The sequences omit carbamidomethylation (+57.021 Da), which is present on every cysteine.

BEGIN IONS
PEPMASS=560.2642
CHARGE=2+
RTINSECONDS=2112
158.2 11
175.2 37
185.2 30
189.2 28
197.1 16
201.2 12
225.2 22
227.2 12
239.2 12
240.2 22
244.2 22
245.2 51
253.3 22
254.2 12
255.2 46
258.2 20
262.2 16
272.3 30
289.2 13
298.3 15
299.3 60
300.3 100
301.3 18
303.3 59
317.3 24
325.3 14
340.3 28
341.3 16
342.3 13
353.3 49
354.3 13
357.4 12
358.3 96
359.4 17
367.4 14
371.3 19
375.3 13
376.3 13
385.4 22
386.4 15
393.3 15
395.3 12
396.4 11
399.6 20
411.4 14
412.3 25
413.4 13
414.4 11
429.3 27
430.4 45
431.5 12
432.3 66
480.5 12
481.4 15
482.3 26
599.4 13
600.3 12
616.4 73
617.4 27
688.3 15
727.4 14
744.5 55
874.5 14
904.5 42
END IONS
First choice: NTCQLAEQR
Estimated confidence: 99%
Runners-up: none found
Modified residues: only the fixed ones | Molecular formula: C43H74N16O17S | Backbone bonds with an ion: 6 of 8 | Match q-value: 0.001
Peak annotations: y1 = 175.2, y2 = 303.3, y3 = 432.3, b5-18 or y5-17 = 599.4, y5 = 616.4, b6 = 688.3, y6-17 = 727.4, y6 = 744.5, y7 = 904.5

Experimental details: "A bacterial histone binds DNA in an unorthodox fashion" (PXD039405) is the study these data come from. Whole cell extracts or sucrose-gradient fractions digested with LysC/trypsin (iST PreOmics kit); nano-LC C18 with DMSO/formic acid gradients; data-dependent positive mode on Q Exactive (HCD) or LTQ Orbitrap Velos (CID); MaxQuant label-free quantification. Conditions of this sample: organism: Bdellovibrio bacteriovorus; material: cells; extract: sucrose gradient top fraction (soluble cytosolic proteins); method: LTQ Orbitrap Velos, CID, 120 min stepped gradient. Proteolytic enzyme: trypsin. Fragmentation technique: CID. Fragments were measured at unit resolution, so match them within 0.5 m/z.